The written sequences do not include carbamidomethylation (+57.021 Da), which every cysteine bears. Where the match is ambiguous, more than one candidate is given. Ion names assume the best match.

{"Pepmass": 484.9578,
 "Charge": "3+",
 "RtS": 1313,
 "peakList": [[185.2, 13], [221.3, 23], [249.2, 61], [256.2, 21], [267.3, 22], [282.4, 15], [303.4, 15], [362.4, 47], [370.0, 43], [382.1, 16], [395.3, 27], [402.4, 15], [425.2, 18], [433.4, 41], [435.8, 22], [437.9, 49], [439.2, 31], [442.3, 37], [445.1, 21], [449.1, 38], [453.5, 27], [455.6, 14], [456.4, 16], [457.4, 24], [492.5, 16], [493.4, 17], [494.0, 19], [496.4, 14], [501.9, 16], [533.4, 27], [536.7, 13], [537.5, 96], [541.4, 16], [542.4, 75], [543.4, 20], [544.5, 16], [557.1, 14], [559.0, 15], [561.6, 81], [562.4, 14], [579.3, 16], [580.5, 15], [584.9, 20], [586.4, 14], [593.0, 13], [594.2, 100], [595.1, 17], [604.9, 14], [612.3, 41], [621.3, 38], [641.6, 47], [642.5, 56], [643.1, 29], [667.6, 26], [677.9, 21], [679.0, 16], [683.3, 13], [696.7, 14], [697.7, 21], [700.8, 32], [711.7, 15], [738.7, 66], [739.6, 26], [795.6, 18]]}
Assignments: 185.2 y1, 282.4 y2, 395.3 y3, 542.4 y4, 641.6 y5, 738.7 y6, 370.0 y6^2, 437.9 y7^2, 501.9 y8^2, 537.5 y9^2, 594.2 y10^2, 442.3 y11^3, 267.3 b2, 579.3 b5, 456.4 b8^2, 586.4 b10^2, 249.2 b2-18, 433.4 b4-18, 543.4 y4 13C, 739.6 y6 13C
Proposed peptide: EHLAQK[+8.0142]PVFLPR[+10.0083], high
Chemical formula: C55[13C]12H107N13[15N]6O16
Calculated monoisotopic mass: 1451.8368 Da
Error: +10.2 ppm
Protein's organism: Mus musculus
Precursor neutral mass: 1451.852 Da

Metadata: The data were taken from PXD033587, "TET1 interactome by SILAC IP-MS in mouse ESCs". This sample is of Mus musculus origin. FLAG immunoprecipitation, SDS elution, SDS-PAGE with 5-7 gel slices per lane, trypsin digestion; nano reverse-phase C18 LC, LTQ-Orbitrap Velos with CID; SILAC light versus heavy (Lys6 or Lys8/Arg10) label swap. The peptides come from proteins digested with trypsin. These are CID spectra acquired on LTQ Orbitrap Velos. Fragment tolerance: 0.5 m/z.